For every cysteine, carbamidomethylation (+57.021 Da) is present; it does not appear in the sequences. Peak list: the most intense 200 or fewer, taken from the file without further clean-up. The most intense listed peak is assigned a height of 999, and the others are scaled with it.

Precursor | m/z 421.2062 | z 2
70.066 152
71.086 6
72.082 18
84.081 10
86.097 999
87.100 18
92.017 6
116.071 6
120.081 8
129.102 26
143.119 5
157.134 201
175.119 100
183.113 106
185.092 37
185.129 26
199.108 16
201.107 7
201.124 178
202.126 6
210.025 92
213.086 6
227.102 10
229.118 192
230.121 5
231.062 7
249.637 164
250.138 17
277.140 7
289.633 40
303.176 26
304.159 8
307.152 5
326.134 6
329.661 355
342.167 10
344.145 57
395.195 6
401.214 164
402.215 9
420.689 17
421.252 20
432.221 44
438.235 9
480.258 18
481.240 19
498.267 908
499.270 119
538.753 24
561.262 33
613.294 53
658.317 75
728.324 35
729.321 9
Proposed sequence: LDDPPER
Reliability: confident
Mods: none
Theoretical neutral mass: 840.3977 Da
Error: +0.1 ppm
Share of listed intensity explained: 74%
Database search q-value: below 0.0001
Source protein: Pyochelin synthase PchD (pchD, Q9HWG3)
Species: Pseudomonas aeruginosa
Precursor neutral mass: 840.398 Da
Peaks accounted for: y1 175.119, y2 304.159, y3 401.214, y4 498.267, y4(2+) 249.637, y5 613.294, y5(2+) 307.152, y6 728.324, b2 229.118, b3 344.145, y4-H2O 480.258, y4-NH3 481.240, b3-H2O 326.134, a2 201.124, internal-DP-CO 185.092, internal-PE-CO 199.108, internal-DP 213.086, internal-PE 227.102, internal-DD 231.062, P immonium 70.066, L/I immonium 86.097, L/I immonium isotope 87.100, a2 isotope 202.126, b2 isotope 230.121, y4(2+) isotope 250.138, y3 isotope 402.215, y4 isotope 499.270, y6 isotope 729.321

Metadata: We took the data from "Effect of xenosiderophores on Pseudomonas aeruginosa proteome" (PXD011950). Sample origin: Pseudomonas aeruginosa PAO1. Cells lysed by sonication; protein precipitated with ammonium acetate in methanol, reduced, alkylated and digested with trypsin; nanoLC-MS/MS on an EASY-nLC 1000 with a Q Exactive Plus, label-free shotgun proteomics. Experimental condition: strain: PAO1; material: cell lysate; medium: iron-starvation medium. The proteins had been digested by trypsin.